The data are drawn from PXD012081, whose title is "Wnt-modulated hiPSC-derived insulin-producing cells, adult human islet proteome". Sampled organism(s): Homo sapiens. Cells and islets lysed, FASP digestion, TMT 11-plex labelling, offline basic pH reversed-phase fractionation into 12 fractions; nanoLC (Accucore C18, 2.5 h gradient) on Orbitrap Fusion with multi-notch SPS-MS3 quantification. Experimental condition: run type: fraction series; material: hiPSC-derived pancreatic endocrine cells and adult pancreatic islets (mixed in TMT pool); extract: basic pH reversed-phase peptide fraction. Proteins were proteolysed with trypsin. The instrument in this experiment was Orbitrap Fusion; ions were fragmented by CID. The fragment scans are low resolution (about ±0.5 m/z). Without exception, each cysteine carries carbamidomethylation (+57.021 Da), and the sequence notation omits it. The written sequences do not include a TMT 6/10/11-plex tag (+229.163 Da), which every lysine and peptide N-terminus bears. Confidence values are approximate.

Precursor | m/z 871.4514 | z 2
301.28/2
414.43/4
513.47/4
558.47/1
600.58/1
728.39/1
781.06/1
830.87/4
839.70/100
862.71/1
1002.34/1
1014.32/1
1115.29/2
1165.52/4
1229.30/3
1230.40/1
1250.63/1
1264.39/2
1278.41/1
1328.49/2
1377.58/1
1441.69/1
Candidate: ALVSQCNLYM(ox)AAR (confidence 90%)
Mods: oxidation on M10; Calculated mass: 1740.8854 Da; Precursor mass error: +1.6 ppm; Cleavages seen: 3 of 12; Protein match: Cysteine--tRNA ligase, cytoplasmic (CARS1, P49589); Order not shown by the fragments: A1-L2, S4-Q5, C6-R13
Peak assignments:
  1229.30 y10
  414.43 b2
  513.47 b3
  728.39 b5
  1230.40 y10+i